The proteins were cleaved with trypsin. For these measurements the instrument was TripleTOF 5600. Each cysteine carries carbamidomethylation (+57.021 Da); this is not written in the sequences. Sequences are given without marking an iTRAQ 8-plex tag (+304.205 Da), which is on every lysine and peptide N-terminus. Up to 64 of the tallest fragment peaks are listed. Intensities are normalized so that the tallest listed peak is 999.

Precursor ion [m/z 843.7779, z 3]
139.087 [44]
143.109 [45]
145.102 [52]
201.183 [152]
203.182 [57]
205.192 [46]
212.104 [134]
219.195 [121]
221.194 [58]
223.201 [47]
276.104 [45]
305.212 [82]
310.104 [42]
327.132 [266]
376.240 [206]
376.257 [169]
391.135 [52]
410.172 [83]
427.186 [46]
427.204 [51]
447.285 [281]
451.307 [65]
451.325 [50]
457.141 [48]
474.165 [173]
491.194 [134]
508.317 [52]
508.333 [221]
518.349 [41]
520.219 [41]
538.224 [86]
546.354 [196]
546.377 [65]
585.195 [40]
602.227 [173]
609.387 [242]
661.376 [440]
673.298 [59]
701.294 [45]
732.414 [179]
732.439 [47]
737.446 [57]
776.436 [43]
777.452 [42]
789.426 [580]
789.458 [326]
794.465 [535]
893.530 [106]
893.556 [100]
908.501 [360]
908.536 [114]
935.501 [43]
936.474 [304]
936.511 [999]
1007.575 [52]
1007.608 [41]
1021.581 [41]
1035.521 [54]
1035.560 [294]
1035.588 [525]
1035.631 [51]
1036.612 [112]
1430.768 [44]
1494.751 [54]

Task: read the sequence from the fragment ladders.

At charge 3+, a precursor m/z of 843.7779 gives a neutral mass of 2528.312 Da.

In the y series, reading runs from the C-terminus and begins at water plus a proton (19.018):
y1 451.325: +432.307 = K(+304.21)
y2 508.333: +57.008 = G
y3 609.387: +101.054 = T
y4 737.446: +128.059 = Q
y5 794.465: +57.019 = G
y6 893.530: +99.065 = V
y7 1021.581: +128.051 = Q
y(n) 1494.751: +473.170 = a stretch of undetermined residues
What is left from the last y ion to MH+: 1034.57 = a stretch of undetermined residues

Stepping through the b ions from the N-terminus, beginning from a proton (1.007):
b1 376.257: +375.250 = A with the terminal +304.21
b2 447.285: +71.028 = A
b3 546.354: +99.069 = V
b4 661.376: +115.022 = D
b5 732.414: +71.038 = A
b6 789.426: +57.012 = G
b7 936.511: +147.085 = F
b8 1035.588: +99.077 = V

These singly charged ions give only part of the sequence: AAVDAGFV<473.170>QVGQTGK.

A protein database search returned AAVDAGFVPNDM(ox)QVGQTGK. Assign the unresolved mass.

PNDM(ox) accounts for the 473.170 gap (calc. 473.158).
The peptide's calculated mass is 2528.315 Da.

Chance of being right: 0.99
What each peak is: 451.325 = y1 +K | 508.333 = y2 +G | 609.387 = y3 +T | 737.446 = y4 +Q | 794.465 = y5 +G | 893.530 = y6 +V | 1021.581 = y7 +Q | 1494.751 = y11 | 376.257 = b1 +A | 447.285 = b2 +A | 546.354 = b3 +V | 661.376 = b4 +D | 732.414 = b5 +A | 789.426 = b6 +G | 936.511 = b7 +F | 1035.588 = b8 +V | 777.452 = y5-NH3 | 1007.575 = a8 | 212.104 = internal PN | 327.132 = internal PND | 474.165 = internal PNDM(ox) | 602.227 = internal PNDM(ox)Q | 701.294 = internal PNDM(ox)QV | 305.212 = whole tag